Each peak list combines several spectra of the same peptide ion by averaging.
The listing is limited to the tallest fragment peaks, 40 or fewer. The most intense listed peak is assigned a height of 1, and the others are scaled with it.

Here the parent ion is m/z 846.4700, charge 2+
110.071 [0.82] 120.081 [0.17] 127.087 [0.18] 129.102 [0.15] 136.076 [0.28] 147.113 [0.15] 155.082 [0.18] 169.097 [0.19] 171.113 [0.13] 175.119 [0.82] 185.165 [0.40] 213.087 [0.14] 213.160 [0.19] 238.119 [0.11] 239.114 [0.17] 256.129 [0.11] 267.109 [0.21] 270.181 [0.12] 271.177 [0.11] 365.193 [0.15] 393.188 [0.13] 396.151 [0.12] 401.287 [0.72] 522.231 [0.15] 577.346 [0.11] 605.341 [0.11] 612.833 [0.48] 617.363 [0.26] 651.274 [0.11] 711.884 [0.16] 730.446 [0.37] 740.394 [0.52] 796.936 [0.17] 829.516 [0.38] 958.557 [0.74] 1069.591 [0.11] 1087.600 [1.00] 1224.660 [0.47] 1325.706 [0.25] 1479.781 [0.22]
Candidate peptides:
#1 VLGPTHEEVITDLIR 99%
Mods: none | Formula: C75H126N20O24 | Calculated monoisotopic mass: 1690.9254 Da | Protein: Proline--tRNA ligase (proS, P16659)
Peak assignments:
110.071: immonium H
127.087: int(GP-CO)
155.082: int(GP)
171.113: int(LG)
175.119: y1+
185.165: a2+
213.160: b2+
238.119: int(GPT-H2O)
239.114: int(TH)
256.129: int(GPT)
267.109: int(HE)
270.181: b3+
271.177: y2-NH3+
393.188: int(GPTH)
396.151: int(HEE)
401.287: y3+
577.346: a6+
605.341: b6+
612.833: y10++
617.363: y5+
711.884: y12++
730.446: y6+
740.394: y13++
796.936: y14++
829.516: y7+
958.557: y8+
1069.591: y9-H2O+
1087.600: y9+
1224.660: y10+
1325.706: y11+
1479.781: y13+

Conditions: Organism: Escherichia coli. These are HCD spectra.